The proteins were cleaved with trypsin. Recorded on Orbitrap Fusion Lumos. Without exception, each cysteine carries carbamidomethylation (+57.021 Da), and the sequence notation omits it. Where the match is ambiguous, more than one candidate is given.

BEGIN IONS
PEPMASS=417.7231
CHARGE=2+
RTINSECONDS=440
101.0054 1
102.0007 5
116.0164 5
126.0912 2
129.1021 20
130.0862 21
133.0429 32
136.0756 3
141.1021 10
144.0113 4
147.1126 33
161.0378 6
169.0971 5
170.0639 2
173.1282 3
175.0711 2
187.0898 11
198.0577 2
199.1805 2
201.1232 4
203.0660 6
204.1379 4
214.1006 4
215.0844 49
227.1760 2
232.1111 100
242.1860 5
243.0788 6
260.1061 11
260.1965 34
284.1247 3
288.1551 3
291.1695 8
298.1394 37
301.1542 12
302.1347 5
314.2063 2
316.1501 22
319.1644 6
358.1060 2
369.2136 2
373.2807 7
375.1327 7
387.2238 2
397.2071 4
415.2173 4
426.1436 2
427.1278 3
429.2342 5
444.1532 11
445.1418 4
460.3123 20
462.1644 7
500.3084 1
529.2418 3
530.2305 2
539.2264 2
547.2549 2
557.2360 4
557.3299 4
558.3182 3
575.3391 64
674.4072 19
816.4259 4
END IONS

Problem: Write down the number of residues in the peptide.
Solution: Residues: 7.

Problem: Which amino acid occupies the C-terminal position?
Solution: Lysine [K].

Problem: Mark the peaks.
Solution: y1-H2O at 129.1021; y1-NH3 at 130.0862; a1 at 133.0429; y1 at 147.1126; internal SL-CO at 173.1282; internal DS-CO at 175.0711; internal LL-CO at 199.1805; internal SL at 201.1232; internal DS at 203.0660; internal LL at 227.1760; a2 at 232.1111; y2-H2O at 242.1860; b2 at 260.1061; y2 at 260.1965; internal VDS-H2O at 284.1247; internal DSL-H2O at 298.1394; internal VDS at 302.1347; internal SLL at 314.2063; internal DSL at 316.1501; y3 at 373.2807; b3 at 375.1327; internal VDSL at 415.2173; internal DSLL at 429.2342; b4-H2O at 444.1532; y4 at 460.3123; b4 at 462.1644; b5-H2O at 557.2360; y5-H2O at 557.3299; y5-NH3 at 558.3182; y5 at 575.3391; y6 at 674.4072

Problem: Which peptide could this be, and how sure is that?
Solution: CVDSLLK [99%]

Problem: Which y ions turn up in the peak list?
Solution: y1, y2, y3, y4, y5 and y6.

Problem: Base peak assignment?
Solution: The signal at m/z 232.1111 is annotated a2: the first 2 residues (CV), charge 1+, minus CO.

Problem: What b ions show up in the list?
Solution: b2, b3 and b4.